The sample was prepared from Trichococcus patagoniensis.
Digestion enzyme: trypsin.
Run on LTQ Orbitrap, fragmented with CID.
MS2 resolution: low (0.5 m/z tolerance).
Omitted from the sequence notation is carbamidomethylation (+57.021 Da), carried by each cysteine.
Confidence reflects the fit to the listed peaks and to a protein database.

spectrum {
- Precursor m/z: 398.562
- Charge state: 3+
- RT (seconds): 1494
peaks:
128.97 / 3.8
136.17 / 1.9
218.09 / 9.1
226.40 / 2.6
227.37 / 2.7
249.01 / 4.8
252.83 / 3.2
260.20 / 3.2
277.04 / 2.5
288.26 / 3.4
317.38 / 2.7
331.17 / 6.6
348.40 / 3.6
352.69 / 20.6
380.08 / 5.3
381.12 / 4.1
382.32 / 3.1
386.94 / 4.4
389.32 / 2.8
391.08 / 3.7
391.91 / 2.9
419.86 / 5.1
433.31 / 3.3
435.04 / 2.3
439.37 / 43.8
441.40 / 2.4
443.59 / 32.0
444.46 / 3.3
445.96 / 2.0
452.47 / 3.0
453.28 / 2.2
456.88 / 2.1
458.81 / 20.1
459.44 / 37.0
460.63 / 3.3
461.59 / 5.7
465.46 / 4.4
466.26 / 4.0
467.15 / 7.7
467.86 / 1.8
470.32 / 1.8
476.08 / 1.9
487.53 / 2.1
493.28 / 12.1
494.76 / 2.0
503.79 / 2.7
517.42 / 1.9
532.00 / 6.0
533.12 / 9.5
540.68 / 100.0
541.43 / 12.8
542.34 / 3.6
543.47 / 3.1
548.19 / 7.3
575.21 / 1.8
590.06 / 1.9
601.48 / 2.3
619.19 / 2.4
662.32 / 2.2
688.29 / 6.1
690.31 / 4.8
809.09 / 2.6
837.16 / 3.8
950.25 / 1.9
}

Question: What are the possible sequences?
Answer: IYRVEAAFPK (99%)

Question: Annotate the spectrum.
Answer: 136.17: imm(Y); 277.04: b_2; 433.31: b_3; 459.44: y_8(2+); 533.12: y_5; 540.68: y_9(2+); 662.32: y_6

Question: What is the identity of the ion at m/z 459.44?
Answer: m/z 459.44 is identified as y_8(2+), representing the last 8 residues (RVEAAFPK), charge 2+.

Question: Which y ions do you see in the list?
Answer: y5, y6, y8 and y9.

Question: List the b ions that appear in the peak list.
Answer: b2 and b3.